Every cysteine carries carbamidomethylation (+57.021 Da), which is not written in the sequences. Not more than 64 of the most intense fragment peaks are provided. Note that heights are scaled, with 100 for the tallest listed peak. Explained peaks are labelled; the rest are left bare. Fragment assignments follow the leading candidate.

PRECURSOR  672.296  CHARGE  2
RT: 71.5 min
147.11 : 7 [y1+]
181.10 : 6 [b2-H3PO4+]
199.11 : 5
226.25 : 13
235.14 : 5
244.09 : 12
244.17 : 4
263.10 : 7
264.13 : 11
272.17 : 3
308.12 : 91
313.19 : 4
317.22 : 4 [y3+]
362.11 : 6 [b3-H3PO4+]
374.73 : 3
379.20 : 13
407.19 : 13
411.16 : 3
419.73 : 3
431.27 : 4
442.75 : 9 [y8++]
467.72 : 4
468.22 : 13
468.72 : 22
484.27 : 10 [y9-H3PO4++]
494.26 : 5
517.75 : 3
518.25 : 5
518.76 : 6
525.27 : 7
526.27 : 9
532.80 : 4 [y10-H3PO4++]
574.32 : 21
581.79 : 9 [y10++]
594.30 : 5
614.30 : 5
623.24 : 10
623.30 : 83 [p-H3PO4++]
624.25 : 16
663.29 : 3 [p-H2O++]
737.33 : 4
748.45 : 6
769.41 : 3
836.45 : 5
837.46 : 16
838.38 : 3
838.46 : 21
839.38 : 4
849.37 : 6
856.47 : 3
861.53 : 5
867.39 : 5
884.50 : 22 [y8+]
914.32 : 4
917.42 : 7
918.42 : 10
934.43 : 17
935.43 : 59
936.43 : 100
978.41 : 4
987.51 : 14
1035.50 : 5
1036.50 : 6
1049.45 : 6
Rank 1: T(ph)PT(ph)PGHYLGLK
Reliability: 99%
Lower-ranked matches: none close
Share of listed intensity explained: 20%
Observed mass: 1342.577 Da

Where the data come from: The sample under study is from Arabidopsis thaliana. Phosphopeptides enriched by HAMMOC (hydroxy acid-modified metal oxide chromatography); label-free quantification by data-dependent acquisition on a Q Exactive. The protein sample was treated with trypsin for digestion. The peptide ions were fragmented by HCD; the mass spectrometer was Q Exactive.